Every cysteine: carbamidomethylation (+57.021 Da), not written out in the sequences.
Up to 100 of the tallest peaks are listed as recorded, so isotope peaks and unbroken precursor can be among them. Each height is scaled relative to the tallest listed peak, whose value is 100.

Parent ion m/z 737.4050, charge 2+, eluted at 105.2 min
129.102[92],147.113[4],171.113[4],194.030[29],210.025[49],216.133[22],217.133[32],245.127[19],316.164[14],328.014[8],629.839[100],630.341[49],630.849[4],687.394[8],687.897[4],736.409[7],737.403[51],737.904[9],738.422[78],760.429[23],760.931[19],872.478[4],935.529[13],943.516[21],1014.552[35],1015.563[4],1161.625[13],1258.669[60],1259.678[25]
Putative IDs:
1. SKPFAAQDLQQLK (prob. 99%)
PTMs: none | Calculated mass: 1472.7987 Da | Precursor mass error: -2.2 ppm | Bond coverage: 6 of 12 | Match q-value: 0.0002 | Protein: oligopeptidase A (prlC, Q88RN3) | Species: Pseudomonas putida | Measured neutral mass: 1472.795 Da
Peak labels: 147.113 y1, 872.478 y7, 943.516 y8, 1014.552 y9, 1161.625 y10, 1258.669 y11, 629.839 y11^2, 216.133 b2, 129.102 y1-H2O, 737.403 prec^2, 217.133 internal PF-CO, 245.127 internal PF, 316.164 internal PFA, 630.341 y11^2 M+1, 630.849 y11^2 M+2, 737.904 prec^2 M+1, 1015.563 y9 M+1, 1259.678 y11 M+1

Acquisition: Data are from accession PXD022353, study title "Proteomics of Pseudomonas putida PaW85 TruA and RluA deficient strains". organism=Pseudomonas putida KT2440. Recorded for this sample: strain: PaW85 (KT2440 isogenic); material: whole cells; genotype: rluA deletion; medium: M9 glucose + casamino acids; time: mid-log phase. The proteins underwent trypsin digestion. Run on LTQ Orbitrap XL.